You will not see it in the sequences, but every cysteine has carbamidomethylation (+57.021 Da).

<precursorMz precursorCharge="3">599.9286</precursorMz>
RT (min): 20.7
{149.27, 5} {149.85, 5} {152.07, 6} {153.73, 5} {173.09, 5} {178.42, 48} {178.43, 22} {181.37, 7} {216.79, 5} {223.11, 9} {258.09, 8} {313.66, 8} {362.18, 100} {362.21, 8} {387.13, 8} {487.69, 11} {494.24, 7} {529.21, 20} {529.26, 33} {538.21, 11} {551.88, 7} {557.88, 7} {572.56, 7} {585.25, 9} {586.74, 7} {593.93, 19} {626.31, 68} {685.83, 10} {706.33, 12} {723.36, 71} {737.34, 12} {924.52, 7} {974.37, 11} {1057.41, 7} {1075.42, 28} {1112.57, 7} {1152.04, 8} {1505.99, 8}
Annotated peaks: y(6)²⁺ at 362.18, y(6) at 723.36, y(5) at 626.31, y(4) at 529.26, b(9) at 1075.42, b(9)-H2O²⁺ at 529.21, precursor-H2O³⁺ at 593.93, y(12)²⁺ at 706.33, b(9)²⁺ at 538.21, b(8) at 974.37, b(8)²⁺ at 487.69, b(3) at 387.13, b(2) at 258.09, y(5)²⁺ at 313.66, b(9)-H2O at 1057.41, b(10)²⁺ at 586.74
First choice: CPEPKSCDTPPPCPR
Probability correct: 90%
Modifications: only the fixed ones
Calculated mass: 1796.7644 Da
Explained intensity: 67%
Backbone bonds with an ion: 6 of 14
Taxon: Homo sapiens
Precursor neutral mass: 1796.764 Da
Order not shown by the fragments: C1-P2, P4-D8, P12-R15

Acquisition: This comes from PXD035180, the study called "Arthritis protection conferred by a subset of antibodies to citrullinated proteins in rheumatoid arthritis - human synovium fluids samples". In terms of species, the sample is from Homo sapiens. Conditions of this sample: material: synovial fluid, immunoprecipitated; clinical group: rheumatoid arthritis. Protease used: trypsin. Spectra were recorded on Orbitrap Fusion Lumos using HCD fragmentation.